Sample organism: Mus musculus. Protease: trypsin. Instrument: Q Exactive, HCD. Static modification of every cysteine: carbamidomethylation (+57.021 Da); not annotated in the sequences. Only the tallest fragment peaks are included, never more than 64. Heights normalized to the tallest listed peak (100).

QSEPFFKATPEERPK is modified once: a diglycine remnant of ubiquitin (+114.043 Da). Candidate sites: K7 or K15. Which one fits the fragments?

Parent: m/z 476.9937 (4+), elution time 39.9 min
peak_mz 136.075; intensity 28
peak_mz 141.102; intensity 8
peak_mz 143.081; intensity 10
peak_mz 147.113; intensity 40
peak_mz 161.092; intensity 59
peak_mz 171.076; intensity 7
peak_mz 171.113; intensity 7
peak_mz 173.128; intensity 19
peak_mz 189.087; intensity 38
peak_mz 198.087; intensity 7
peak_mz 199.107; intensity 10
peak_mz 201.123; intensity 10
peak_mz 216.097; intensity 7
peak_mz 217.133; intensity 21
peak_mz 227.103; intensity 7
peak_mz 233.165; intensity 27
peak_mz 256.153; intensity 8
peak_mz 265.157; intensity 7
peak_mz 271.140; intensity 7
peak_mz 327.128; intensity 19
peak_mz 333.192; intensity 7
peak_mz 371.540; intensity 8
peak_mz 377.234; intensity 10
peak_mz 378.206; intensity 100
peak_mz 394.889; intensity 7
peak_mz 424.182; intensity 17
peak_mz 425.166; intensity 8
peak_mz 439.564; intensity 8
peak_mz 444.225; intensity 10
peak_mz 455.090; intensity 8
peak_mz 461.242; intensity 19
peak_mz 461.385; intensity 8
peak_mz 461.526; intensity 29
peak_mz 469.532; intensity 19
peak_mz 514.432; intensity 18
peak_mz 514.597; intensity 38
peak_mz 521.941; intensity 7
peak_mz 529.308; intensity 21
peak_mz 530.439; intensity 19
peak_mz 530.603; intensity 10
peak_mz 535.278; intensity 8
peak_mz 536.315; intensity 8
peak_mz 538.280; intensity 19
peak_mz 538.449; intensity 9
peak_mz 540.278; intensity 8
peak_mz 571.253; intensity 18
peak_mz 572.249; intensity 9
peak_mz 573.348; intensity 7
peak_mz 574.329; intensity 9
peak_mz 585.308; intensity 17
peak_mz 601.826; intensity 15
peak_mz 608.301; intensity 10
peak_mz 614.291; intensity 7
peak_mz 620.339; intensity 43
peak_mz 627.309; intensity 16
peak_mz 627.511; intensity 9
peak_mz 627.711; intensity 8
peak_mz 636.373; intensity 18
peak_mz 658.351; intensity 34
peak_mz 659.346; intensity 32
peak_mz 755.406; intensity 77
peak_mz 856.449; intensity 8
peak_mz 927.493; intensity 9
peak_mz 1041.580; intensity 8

y1 at 147.113, y6++ at 378.206 and y6 at 755.406 can be matched with the modification on K7, but not with it on K15. Modification site K7, peptide QSEPFFK[+114.0429]ATPEERPK.

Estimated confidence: 99%
Assignments:
y6++: 378.206
y6: 755.406
y1: 147.113
y5: 658.351
y4: 529.308
b3-H2O: 327.128
b5-H2O: 571.253
b4-H2O: 424.182
y9++: 585.308
y8: 927.493
y4-H2O++: 256.153
b4-NH3: 425.166
y10+++: 439.564
y7: 856.449
y4++: 265.157
b2: 216.097
b2-H2O: 198.087